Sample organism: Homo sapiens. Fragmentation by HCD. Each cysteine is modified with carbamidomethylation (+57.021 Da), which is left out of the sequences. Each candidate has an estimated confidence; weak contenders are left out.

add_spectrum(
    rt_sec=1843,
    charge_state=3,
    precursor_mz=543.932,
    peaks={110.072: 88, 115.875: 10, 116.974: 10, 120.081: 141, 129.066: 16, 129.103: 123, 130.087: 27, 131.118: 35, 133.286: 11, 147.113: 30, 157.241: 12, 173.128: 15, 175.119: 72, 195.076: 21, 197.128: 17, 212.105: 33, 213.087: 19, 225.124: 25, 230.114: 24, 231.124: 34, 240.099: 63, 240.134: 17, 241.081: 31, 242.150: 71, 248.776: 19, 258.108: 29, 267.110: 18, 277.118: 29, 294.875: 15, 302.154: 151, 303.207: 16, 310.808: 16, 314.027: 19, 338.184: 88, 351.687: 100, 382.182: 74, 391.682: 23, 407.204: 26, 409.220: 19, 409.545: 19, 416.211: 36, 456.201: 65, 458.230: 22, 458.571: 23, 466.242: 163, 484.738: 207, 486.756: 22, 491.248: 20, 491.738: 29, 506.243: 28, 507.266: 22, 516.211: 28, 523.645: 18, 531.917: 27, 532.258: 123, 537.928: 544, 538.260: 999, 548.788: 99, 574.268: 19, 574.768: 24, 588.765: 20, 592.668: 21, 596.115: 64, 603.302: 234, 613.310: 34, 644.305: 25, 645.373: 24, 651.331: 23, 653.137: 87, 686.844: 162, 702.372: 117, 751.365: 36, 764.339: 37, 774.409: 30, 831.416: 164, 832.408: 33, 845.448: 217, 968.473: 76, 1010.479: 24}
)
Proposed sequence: QEFEKHEVHQYR [almost certain]
Explained intensity: 71%
Species: Homo sapiens
Observed mass: 1628.774 Da
Residues the ladder does not order: none
Fragment ions: imm H 110.072, imm F 120.081, y1 175.119, a2 230.114, b2-18 240.099, b2-17 241.081, b2 258.108, int. HE 267.110, int. EF 277.118, y4^2 302.154, y2 338.184, y5^2 351.687, b6-17^2 391.682, y6-18^2 407.204, y6^2 416.211, b7-17^2 456.201, y10^3 458.230, y3 466.242, y7^2 484.738, b4-18 516.211, precursor-18^3 537.928, precursor-17^3 538.260, y8^2 548.788, b9-17^2 574.268, b9-17^2+i 574.768, y4 603.302, y9^2 613.310, b5-18 644.305, y10^2 686.844, y5 702.372, y11^2 751.365, y6 831.416, y7 968.473